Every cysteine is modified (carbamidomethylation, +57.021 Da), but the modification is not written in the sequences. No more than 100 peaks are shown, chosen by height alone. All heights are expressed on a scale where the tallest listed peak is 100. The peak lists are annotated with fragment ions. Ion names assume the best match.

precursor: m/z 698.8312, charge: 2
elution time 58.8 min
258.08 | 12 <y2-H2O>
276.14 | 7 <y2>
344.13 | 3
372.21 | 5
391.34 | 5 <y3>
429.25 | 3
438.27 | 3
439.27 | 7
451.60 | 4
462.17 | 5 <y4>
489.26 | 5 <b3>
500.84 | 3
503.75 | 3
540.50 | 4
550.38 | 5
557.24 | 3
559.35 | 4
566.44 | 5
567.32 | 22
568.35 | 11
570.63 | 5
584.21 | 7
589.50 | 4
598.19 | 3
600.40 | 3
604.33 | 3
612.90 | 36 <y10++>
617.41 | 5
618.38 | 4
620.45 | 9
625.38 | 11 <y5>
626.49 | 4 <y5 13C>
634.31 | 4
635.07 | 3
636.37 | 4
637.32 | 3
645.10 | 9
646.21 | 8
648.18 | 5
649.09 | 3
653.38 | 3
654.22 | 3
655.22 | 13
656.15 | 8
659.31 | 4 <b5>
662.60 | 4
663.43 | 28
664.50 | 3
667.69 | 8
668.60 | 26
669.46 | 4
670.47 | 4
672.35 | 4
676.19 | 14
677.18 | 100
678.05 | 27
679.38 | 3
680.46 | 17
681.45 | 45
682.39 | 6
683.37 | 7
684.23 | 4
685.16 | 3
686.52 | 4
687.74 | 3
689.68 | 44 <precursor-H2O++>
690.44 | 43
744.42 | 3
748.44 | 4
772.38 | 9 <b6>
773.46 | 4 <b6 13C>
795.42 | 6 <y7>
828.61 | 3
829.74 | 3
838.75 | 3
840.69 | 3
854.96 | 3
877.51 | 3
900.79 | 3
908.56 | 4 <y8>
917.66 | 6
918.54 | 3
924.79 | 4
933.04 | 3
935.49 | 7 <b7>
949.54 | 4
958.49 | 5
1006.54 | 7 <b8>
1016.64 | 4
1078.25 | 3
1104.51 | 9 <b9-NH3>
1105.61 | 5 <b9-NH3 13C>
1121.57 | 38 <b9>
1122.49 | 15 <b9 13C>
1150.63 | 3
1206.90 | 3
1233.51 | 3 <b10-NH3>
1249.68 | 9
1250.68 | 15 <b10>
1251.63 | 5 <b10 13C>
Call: (carb)-ECRLGIYADEK, 55%

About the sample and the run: Biological source: Bacillus subtilis subsp. subtilis str. 168. Peptides were produced with trypsin as the protease. MS2 fragmentation method: CID. MS2 resolution: low (0.5 m/z tolerance).